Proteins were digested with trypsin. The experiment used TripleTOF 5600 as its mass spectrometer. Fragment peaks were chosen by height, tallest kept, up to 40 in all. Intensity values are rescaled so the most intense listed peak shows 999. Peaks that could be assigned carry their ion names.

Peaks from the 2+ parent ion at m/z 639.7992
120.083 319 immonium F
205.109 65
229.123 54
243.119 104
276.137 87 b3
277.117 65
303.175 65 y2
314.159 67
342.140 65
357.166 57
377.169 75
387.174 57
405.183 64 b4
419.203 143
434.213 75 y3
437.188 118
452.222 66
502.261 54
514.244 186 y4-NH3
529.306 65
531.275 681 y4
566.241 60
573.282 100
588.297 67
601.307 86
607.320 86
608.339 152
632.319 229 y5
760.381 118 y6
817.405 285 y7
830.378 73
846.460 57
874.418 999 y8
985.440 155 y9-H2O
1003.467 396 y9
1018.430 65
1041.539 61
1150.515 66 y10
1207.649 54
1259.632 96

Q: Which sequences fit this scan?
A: AGFEGGQTPMQR
Est. probability: 0.99

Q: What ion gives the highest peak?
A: Identity of m/z 874.418: y8 - the last 8 residues (GGQTPMQR), charge 1+.

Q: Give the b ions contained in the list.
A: b3 and b4.